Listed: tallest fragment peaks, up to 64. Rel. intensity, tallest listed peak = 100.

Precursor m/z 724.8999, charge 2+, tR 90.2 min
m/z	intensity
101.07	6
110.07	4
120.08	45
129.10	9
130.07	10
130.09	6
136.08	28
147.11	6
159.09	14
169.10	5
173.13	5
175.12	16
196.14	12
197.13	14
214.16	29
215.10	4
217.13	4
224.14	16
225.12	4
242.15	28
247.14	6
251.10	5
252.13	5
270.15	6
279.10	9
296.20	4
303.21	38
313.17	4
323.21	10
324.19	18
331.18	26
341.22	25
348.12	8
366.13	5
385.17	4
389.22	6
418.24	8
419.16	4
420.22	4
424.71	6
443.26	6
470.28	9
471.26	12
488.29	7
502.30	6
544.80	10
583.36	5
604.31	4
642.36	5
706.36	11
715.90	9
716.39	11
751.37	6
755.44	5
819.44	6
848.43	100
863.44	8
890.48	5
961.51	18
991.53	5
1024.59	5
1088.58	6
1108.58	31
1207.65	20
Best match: QLVFLPFADDKR
ID confidence: firm
Also possible: none in contention
Modifications: none | Elemental formula: C68H105N17O18 | Calculated mass: 1447.7823 Da | Bonds covered: 9 of 11 | Source protein: X-ray repair cross-complementing protein 6 (XRCC6, P12956) | Residues: 433-444 | Protein's organism: Homo sapiens | Precursor neutral mass: 1447.785 Da
Labelled peaks: a1 = 101.07, Imm-F = 120.08, y1 = 175.12, a2 = 214.16, b2-H2O = 224.14, b2-NH3 = 225.12, b2 = 242.15, int VF = 247.14, y2 = 303.21, b3-H2O = 323.21, b3-NH3 = 324.19, b3 = 341.22, y3 = 418.24, y7(2+) = 424.71, b4-H2O = 470.28, b4-NH3 = 471.26, b4 = 488.29, b5-H2O = 583.36, y5 = 604.31, precursor-H2O(2+) = 715.90, precursor-NH3(2+) = 716.39, y6 = 751.37, y7 = 848.43, y8 = 961.51, y9 = 1108.58, y10 = 1207.65

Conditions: Species of origin: Homo sapiens. Recorded for this sample: treatment: SP1 motif DNA; method: label-free. Fragment ions were generated by HCD.